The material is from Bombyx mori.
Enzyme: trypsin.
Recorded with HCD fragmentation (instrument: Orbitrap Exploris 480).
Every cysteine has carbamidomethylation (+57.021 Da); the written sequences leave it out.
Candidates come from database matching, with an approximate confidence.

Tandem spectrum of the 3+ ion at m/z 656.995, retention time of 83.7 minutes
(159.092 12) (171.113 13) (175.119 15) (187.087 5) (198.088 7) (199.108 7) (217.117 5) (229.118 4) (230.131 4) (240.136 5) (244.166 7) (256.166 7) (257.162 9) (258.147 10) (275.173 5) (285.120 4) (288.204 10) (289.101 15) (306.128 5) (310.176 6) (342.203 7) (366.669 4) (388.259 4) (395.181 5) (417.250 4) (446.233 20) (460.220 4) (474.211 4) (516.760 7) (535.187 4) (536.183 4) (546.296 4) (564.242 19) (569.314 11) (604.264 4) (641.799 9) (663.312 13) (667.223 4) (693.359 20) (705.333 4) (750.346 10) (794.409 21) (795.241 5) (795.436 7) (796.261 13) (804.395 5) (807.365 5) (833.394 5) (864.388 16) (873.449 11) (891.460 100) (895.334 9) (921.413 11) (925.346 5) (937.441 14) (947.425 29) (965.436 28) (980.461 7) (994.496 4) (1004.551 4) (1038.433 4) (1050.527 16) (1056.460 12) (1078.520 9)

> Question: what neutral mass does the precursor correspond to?
Subtract 1.00728 from the m/z and multiply the result by 3: 1967.963 Da.

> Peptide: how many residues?
Residues: 17.

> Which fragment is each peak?
- 175.119: y1 +R
- 288.204: y2 +L
- 417.250: y3 +E
- 693.359: y5 +FE
- 794.409: y6 +T
- 891.460: y7 +P
- 446.233: y7 2+
- 1004.551: y8 +L
- 564.242: b4
- 663.312: b5 +V
- 750.346: b6 +S
- 807.365: b7 +G
- 864.388: b8 +G
- 965.436: b9 +T
- 1078.520: b10 +L
- 873.449: y7-H2O
- 366.669: b6-H2O 2+
- 395.181: b7-H2O 2+
- 947.425: b9-H2O
- 937.441: a9
- 1050.527: a10
- 171.113: internal-PT-CO
- 199.108: internal-PT
- 604.264: internal-PTFEE

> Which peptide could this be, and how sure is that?
RYEDVSGGTLPTFEELR
Confidence: 99%